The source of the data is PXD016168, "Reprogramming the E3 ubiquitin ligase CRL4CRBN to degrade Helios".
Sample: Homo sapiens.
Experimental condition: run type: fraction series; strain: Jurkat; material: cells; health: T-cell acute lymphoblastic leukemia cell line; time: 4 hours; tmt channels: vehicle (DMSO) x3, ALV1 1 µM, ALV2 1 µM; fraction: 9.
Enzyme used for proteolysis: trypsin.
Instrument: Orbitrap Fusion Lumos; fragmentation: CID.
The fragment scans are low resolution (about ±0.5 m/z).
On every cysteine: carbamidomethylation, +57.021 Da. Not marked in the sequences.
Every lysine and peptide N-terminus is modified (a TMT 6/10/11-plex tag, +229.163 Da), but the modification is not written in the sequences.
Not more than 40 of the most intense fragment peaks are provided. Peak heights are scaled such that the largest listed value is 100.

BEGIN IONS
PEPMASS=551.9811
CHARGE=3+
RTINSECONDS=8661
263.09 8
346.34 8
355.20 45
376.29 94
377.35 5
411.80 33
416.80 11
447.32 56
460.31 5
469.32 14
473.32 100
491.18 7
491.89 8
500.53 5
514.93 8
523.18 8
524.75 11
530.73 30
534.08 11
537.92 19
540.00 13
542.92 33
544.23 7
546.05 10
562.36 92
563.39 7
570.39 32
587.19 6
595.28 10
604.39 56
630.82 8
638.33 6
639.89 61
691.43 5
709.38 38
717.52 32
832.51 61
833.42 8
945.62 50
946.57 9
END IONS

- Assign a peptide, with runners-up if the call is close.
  {"VQIFDLM[Oxidation]DAK": "99%"}

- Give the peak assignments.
  y4(2+) 355.20
y1 376.29
y1 isotope 377.35
y5(2+) 411.80
b5(2+) 416.80
y2 447.32
y6-H2O(2+) 460.31
y6(2+) 469.32
b6(2+) 473.32
b7-H2O(2+) 537.92
y7(2+) 542.92
precursor-H2O(3+) 546.05
y3 562.36
y3 isotope 563.39
b3 570.39
b8-H2O(2+) 595.28
b8(2+) 604.39
b9-H2O(2+) 630.82
b9(2+) 639.89
y4-H2O 691.43
y4 709.38
b4 717.52
b5 832.51
b5 isotope 833.42
b6 945.62
b6 isotope 946.57

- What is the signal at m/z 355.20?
  That peak, m/z 355.20, is y4(2+): the last 4 residues (MDAK), charge 2+.

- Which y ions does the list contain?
  y1, y2, y3, y4, y5, y6 and y7.

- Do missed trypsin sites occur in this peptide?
  None were missed.

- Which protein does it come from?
  Serine/threonine-protein kinase Nek7 (NEK7, Q8TDX7), residues 65 to 74.